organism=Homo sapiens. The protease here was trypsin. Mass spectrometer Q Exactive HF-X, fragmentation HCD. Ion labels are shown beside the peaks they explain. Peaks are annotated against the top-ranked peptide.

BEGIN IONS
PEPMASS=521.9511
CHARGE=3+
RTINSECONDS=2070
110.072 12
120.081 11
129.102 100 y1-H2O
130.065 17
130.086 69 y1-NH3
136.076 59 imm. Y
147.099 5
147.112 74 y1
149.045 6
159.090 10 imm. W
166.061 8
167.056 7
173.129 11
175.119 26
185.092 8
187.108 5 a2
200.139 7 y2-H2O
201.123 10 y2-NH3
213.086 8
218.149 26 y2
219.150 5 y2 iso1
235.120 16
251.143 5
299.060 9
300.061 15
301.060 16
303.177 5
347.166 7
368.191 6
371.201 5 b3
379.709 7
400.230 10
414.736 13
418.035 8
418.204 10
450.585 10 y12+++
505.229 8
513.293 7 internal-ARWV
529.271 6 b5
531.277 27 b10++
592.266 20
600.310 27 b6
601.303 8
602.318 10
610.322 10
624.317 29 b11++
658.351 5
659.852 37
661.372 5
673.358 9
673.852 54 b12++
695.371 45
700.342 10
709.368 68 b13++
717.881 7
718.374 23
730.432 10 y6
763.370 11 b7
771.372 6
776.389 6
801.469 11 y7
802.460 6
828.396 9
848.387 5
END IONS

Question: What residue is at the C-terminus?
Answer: That is lysine (K).

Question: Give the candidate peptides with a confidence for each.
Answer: VDRSAAYAARWVAK (confident)